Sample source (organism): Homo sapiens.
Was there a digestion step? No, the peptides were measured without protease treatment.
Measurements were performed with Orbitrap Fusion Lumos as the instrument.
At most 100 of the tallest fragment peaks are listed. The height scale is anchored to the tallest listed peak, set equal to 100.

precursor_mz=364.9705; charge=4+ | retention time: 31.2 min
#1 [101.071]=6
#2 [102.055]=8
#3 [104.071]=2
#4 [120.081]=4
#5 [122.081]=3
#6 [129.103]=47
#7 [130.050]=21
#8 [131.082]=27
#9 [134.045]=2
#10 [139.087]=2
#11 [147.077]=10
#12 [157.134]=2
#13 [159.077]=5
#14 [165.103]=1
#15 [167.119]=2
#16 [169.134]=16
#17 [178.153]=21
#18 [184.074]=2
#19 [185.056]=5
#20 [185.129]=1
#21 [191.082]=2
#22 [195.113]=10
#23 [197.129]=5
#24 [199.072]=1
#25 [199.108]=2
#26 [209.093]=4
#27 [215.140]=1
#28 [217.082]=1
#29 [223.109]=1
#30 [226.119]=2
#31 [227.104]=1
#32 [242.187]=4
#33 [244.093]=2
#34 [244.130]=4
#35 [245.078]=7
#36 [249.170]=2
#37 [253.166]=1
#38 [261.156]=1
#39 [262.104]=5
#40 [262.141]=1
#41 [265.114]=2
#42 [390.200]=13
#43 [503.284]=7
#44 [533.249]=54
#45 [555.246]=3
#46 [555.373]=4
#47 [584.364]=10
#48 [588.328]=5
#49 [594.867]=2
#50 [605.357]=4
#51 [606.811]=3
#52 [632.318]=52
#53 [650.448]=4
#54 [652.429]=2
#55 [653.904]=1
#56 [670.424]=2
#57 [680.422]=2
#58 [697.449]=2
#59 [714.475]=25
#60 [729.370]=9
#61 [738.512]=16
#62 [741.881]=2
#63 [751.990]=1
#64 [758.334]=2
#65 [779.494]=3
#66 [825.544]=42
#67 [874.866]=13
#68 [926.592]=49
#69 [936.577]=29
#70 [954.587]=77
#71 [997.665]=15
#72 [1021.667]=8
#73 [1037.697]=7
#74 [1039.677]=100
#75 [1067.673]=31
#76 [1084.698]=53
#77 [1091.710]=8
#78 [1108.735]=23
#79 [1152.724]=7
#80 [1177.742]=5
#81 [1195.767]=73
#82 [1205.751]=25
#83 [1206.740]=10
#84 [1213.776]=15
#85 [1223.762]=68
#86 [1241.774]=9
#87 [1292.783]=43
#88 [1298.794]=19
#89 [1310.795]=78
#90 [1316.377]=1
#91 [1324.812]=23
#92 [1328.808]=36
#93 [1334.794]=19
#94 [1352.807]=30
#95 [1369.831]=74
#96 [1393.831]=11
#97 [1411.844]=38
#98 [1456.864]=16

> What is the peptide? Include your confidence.
SAIRRLKELKDQ
Conf.: 99%
Other possibilities: nothing close

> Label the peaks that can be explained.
{"y1": 147.08, "y2": 262.10, "y3": 390.20, "y4": 503.28, "y10": 1298.79, "y11": 1369.83, "b2": 159.08, "b5": 584.36, "b6": 697.45, "b7": 825.54, "b8": 954.59, "b9": 1067.67, "b10": 1195.77, "b11": 1310.80, "y1-NH3": 130.05, "y2-H2O": 244.09, "y2-NH3": 245.08, "y11-NH3": 1352.81, "b6-NH3": 680.42, "b8-H2O": 936.58, "b11-H2O": 1292.78, "a2": 131.08, "a8": 926.59, "a9": 1039.68, "prec": 1456.86, "internal AI-CO": 157.13, "internal AI": 185.13, "internal LK": 242.19, "internal KD": 244.13, "immonium Q": 101.07, "immonium E": 102.06}

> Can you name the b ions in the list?
b2, b5, b6, b7, b8, b9, b10 and b11.

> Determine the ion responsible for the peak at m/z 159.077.
m/z 159.077 is labelled b2, which refers to the first 2 residues (SA), charge 1+.

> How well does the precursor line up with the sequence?
Using the theoretical m/z of 364.9703, one obtains an error of +0.5 ppm.